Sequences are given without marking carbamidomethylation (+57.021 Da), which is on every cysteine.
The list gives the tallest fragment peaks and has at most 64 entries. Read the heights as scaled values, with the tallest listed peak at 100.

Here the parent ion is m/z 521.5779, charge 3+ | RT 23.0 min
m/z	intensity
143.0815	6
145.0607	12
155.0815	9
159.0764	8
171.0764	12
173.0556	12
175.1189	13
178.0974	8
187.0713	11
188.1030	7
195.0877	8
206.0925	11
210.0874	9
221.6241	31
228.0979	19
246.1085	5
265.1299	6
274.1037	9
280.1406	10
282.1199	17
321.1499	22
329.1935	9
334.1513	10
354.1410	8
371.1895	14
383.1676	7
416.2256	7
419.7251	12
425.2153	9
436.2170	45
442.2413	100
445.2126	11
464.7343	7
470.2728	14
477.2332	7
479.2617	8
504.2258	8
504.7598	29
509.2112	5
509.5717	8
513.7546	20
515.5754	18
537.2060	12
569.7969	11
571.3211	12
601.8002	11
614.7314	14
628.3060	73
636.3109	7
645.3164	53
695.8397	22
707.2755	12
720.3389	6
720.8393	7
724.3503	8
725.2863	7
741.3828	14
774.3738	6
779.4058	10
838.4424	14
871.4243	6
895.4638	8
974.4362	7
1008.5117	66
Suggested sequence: unassigned

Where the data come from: Organism(s): Homo sapiens. Peptides were produced with trypsin as the protease. Acquisition details: instrument Orbitrap Fusion Lumos, fragmentation HCD.